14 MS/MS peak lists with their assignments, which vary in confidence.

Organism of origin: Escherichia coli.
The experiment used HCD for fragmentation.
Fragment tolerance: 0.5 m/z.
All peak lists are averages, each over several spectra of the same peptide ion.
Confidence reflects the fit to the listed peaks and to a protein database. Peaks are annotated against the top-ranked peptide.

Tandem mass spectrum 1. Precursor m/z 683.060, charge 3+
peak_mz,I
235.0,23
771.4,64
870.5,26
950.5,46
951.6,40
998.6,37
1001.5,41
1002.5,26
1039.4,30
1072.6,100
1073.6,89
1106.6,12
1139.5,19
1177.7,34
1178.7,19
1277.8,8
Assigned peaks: [(771.4, "y7"), (950.5, "b9"), (998.6, "y10"), (1177.7, "b12"), (870.5, "y8"), (1178.7, "b12 13C"), (1106.6, "b11")]
Possible sequences: {"RPILVNGAEVGAVIASPVER": 0.90}
Share of listed intensity explained: 39% | Taxon: Escherichia coli

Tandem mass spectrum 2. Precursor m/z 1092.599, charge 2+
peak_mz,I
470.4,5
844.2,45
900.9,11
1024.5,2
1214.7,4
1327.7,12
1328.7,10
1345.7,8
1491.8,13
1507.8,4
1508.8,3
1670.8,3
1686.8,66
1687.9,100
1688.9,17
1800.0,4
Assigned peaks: [(1686.8, "y14"), (844.2, "y14(2+)"), (1327.7, "y11"), (900.9, "y15(2+)"), (1328.7, "y11 13C"), (470.4, "a5"), (1800.0, "y15")]
Possible sequences: {"VSVVIPVYNEQESLPELIR": 0.60}

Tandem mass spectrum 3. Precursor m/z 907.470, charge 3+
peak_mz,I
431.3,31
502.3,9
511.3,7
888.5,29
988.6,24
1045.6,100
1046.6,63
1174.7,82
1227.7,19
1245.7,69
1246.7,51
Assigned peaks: [(1045.6, "y10"), (1174.7, "y11"), (1245.7, "y12"), (1046.6, "y10 13C"), (1246.7, "y12 13C"), (431.3, "y4"), (988.6, "y9"), (1227.7, "y12-H2O")]
Possible sequences: {"VSVGATVTIMC(cam)AATLAEGTTIIENAAR": 0.60}

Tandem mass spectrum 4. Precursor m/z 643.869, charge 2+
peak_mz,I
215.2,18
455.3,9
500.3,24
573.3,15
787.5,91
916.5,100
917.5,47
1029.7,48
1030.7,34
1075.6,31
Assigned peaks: [(916.5, "y8"), (787.5, "y7"), (1029.7, "y9"), (917.5, "y8 13C"), (1030.7, "y9 13C"), (500.3, "b5"), (573.3, "y5")]
Possible sequences: {"SGLLEITQLQGK": 0.90}
Share of listed intensity explained: 86% | Taxon: Escherichia coli

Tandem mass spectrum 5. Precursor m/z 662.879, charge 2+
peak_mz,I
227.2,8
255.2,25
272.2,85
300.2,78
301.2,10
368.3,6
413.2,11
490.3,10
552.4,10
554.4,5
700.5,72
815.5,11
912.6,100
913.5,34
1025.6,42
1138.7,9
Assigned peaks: [(912.6, "y8"), (272.2, "a2"), (300.2, "b2"), (700.5, "y6"), (1025.6, "y9"), (913.5, "y8 13C"), (413.2, "b3"), (815.5, "y7"), (490.3, "y4"), (1138.7, "y10")]
Possible sequences: {"WLLPDPIETLK": 0.99}
Share of listed intensity explained: 88% | Taxon: Escherichia coli

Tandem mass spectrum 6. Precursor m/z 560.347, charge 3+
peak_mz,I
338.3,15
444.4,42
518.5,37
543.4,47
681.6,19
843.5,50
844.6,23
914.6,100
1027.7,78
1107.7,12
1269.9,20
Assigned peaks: [(914.6, "y8"), (1027.7, "y9"), (843.5, "y7"), (543.4, "y5"), (444.4, "y4"), (844.6, "y7 13C")]
Possible sequences: {"TVPLQLLAYHVALIK": 0.90}
Share of listed intensity explained: 77% | Taxon: Escherichia coli

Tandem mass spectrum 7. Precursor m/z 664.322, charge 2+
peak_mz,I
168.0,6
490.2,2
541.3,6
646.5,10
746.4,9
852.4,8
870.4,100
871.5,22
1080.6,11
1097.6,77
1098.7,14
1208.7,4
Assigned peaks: [(870.4, "y8"), (1097.6, "y10"), (871.5, "y8 13C"), (1098.7, "y10 13C"), (1080.6, "y10-NH3"), (852.4, "y8-H2O"), (541.3, "b5-H2O"), (1208.7, "y11-H2O")]
Possible sequences: {"TENLTVSYGTDK": 0.60}

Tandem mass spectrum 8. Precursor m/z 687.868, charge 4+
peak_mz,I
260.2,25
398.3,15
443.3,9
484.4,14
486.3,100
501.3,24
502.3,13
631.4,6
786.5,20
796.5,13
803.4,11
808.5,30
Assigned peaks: [(486.3, "y4"), (260.2, "y2"), (398.3, "y7(2+)")]
Possible sequences: {"YFNLPTILTTSFETGPNGPLVPELK": 0.60}

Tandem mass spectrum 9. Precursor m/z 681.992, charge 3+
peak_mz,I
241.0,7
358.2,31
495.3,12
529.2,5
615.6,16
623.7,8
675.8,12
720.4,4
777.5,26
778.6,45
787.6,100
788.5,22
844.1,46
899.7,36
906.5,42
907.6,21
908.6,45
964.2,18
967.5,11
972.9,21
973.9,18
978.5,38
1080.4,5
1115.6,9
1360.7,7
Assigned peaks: [(787.6, "y14(2+)"), (844.1, "y15(2+)"), (778.6, "y14-H2O(2+)"), (908.6, "y16(2+)"), (906.5, "y8"), (899.7, "y16-H2O(2+)"), (358.2, "b3"), (777.5, "y7"), (972.9, "y17(2+)"), (907.6, "y8 13C"), (964.2, "y17-H2O(2+)"), (615.6, "y11(2+)"), (720.4, "y6")]
Possible sequences: {"VEEINDDN(deam)HAEGLIGYVR": 0.70, "VEEIN(deam)DDNHAEGLIGYVR": 0.20}
Taxon: Escherichia coli

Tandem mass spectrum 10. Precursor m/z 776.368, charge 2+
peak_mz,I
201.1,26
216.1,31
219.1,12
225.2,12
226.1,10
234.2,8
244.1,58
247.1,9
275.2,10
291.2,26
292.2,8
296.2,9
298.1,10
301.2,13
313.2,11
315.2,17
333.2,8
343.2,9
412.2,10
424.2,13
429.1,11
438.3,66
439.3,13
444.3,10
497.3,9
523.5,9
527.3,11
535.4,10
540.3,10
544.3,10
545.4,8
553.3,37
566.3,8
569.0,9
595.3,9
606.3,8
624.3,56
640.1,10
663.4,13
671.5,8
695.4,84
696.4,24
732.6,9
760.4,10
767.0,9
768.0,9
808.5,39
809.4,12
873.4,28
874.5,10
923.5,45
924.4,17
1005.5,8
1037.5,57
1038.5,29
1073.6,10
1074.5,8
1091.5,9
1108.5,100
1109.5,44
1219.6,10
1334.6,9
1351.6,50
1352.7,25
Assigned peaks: [(1108.5, "y11"), (695.4, "y7"), (438.3, "y4"), (1037.5, "y10"), (624.3, "y6"), (1351.6, "y13"), (923.5, "y9"), (1109.5, "y11 13C"), (808.5, "y8"), (553.3, "y5"), (216.1, "y2-H2O"), (1038.5, "y10 13C"), (291.2, "y3"), (201.1, "b2"), (1352.7, "y13 13C"), (696.4, "y7 13C"), (924.4, "y9 13C"), (439.3, "y4 13C"), (809.4, "y8 13C"), (1219.6, "y12-NH3"), (444.3, "b4"), (298.1, "b3-H2O"), (497.3, "b5-H2O"), (234.2, "y2")]
Possible sequences: {"SLN(deam)QANDIAADFGSK": 0.60, "SLNQAN(deam)DIAADFGSK": 0.35}
Taxon: Escherichia coli

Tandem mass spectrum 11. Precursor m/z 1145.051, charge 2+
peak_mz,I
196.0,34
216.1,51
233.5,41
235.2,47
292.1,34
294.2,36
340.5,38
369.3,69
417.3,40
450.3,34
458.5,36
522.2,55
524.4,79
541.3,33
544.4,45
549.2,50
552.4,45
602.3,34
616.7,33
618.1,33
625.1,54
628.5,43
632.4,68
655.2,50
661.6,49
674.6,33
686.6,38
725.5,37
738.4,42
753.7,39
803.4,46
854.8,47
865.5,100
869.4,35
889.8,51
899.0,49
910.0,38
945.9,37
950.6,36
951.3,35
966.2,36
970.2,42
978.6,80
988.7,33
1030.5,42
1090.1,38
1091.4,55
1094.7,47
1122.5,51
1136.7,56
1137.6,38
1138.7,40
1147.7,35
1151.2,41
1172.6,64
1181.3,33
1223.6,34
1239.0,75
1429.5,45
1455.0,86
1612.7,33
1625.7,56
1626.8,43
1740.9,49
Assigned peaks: [(865.5, "y7"), (1455.0, "y12"), (978.6, "y8"), (524.4, "y4"), (1625.7, "y14"), (216.1, "b2"), (549.2, "b5"), (1740.9, "y15"), (1626.8, "y14 13C"), (450.3, "b4")]
Possible sequences: {"SQSM(ox)VDGNAYELLLDLFETK": 0.90}
Share of listed intensity explained: 21% | Taxon: Escherichia coli

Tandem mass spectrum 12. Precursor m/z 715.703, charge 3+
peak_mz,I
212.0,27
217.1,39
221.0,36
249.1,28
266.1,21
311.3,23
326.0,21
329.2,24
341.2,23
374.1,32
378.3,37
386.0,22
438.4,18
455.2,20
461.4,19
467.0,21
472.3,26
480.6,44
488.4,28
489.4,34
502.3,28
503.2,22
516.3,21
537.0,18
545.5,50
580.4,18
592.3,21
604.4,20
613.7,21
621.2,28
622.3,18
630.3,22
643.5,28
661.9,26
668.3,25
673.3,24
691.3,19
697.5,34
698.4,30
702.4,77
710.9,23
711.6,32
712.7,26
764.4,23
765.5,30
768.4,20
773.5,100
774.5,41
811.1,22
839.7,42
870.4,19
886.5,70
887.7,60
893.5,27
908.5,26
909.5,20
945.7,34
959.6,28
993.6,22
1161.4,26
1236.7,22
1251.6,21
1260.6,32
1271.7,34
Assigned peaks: [(773.5, "y8"), (702.4, "y7"), (886.5, "y9"), (774.5, "y8 13C"), (378.3, "b3"), (221.0, "a2"), (1271.7, "y13"), (374.1, "y4"), (502.3, "y5"), (249.1, "b2"), (630.3, "b12(2+)"), (592.3, "b5")]
Possible sequences: {"TFETINPAN(deam)GNVLATVQAAGR": 0.70, "TFETINPANGN(deam)VLATVQAAGR": 0.10, "TFETIN(deam)PANGNVLATVQAAGR": 0.10}
Taxon: Escherichia coli

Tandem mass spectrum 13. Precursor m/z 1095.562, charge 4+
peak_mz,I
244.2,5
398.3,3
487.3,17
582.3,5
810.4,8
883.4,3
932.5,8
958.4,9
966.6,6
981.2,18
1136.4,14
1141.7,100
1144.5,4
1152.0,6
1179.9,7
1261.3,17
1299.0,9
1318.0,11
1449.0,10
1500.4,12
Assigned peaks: [(1141.7, "y33(3+)"), (487.3, "b5"), (1318.0, "y26(2+)"), (1449.0, "y13 or y28(2+)"), (958.4, "b9"), (810.4, "b8-NH3"), (932.5, "y18(2+)"), (1152.0, "y22(2+)"), (966.6, "y28(3+)"), (582.3, "b6-H2O"), (244.2, "y2")]
Possible sequences: {"SGDNIILNMPNNVTFDSSSATLKPAGANTLTGVAMVLKEYPK": 0.60}

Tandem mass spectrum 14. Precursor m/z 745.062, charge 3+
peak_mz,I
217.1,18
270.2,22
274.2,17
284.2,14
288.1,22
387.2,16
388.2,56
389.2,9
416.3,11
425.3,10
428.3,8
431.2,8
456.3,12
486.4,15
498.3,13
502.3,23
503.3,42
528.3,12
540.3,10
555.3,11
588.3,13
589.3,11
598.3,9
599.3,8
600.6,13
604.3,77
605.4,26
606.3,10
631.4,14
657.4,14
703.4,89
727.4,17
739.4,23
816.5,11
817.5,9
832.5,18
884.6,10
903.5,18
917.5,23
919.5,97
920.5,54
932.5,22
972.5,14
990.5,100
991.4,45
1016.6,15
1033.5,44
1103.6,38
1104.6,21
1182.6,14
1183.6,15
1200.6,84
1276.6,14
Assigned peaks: [(990.5, "y9"), (919.5, "y8"), (703.4, "y6"), (1200.6, "y11"), (604.3, "y5"), (388.2, "y3"), (991.4, "y9 13C"), (1033.5, "b9"), (503.3, "y4"), (1103.6, "y10"), (605.4, "y5 13C"), (1104.6, "y10 13C"), (832.5, "y7"), (1016.6, "b9-NH3"), (1183.6, "y11-NH3"), (657.4, "y12(2+)"), (972.5, "y9-H2O"), (540.3, "b5-NH3"), (389.2, "y3 13C")]
Possible sequences: {"TVIN(deam)QVTYLPIASEVTDVNR": 0.99}
Share of listed intensity explained: 61% | Taxon: Escherichia coli